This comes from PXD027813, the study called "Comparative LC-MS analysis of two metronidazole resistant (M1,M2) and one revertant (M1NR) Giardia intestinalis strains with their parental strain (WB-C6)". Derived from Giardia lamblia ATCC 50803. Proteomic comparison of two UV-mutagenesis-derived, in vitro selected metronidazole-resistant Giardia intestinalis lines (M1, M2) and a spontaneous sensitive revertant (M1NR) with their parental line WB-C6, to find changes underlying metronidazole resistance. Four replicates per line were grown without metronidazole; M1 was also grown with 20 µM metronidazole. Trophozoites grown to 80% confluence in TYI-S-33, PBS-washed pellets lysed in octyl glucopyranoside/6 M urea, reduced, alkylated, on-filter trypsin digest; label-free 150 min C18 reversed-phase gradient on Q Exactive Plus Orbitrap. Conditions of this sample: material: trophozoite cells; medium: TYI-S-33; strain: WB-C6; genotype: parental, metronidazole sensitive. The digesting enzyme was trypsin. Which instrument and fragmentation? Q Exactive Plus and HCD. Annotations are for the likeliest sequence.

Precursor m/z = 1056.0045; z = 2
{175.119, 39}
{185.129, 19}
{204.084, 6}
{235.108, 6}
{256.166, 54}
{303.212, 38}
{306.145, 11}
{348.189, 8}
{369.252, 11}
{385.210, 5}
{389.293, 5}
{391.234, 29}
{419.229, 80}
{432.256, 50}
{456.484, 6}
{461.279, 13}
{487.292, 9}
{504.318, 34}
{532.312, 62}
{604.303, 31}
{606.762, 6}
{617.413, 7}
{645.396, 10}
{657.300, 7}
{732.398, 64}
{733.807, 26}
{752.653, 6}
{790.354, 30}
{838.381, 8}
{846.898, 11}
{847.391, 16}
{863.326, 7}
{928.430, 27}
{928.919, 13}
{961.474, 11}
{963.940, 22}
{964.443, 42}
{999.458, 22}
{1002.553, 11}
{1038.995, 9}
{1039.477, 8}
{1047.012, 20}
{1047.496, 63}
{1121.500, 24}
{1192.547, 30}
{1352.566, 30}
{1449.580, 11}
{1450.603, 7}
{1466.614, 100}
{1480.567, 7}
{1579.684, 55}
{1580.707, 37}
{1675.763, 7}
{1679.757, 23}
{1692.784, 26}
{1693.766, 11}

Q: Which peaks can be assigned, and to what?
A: 175.119 (y1 +R); 303.212 (y2 +K); 432.256 (y3 +E); 604.303 (y5 +GD); 732.398 (y6 +K); 961.474 (y8 +ND); 1121.500 (y9 +C(+57.02)); 1192.547 (y10 +A); 1352.566 (y11 +C(+57.02)); 1466.614 (y12 +N); 733.807 (y12^2+); 1579.684 (y13 +I); 790.354 (y13^2+); 1692.784 (y14 +L); 846.898 (y14^2+); 928.430 (y15^2+ +Y); 963.940 (y16^2+ +A); 999.458 (y17^2+ +A); 185.129 (b2 +LA); 256.166 (b3 +A); 419.229 (b4 +Y); 532.312 (b5 +L); 645.396 (b6 +I); 1679.757 (b15); 1449.580 (y12-NH3); 1675.763 (y14-NH3); 838.381 (y14-NH3^2+); 391.234 (a4); 504.318 (a5); 1047.012 (precursor-H2O^2+); 1047.496 (precursor-NH3^2+); 235.108 (int AY); 306.145 (int AAY); 348.189 (int AYL); 964.443 (y16^2+ isotope)

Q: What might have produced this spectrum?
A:
#1 LAAYLINC(+57.02)AC(+57.02)NDKGDEKR, 0.99

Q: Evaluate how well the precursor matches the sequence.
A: The calculated m/z comes out at 1056.0041, for an error of +0.4 ppm.

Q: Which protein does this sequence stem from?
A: Giardin subunit alpha-1 (P17063, Giardia intestinalis), residues 230 to 247; it is shared, with other genes numbering 23.

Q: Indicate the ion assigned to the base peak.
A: The ion y12 gives the peak at m/z 1466.614; it corresponds to the last 12 residues (NCACNDKGDEKR), charge 1+.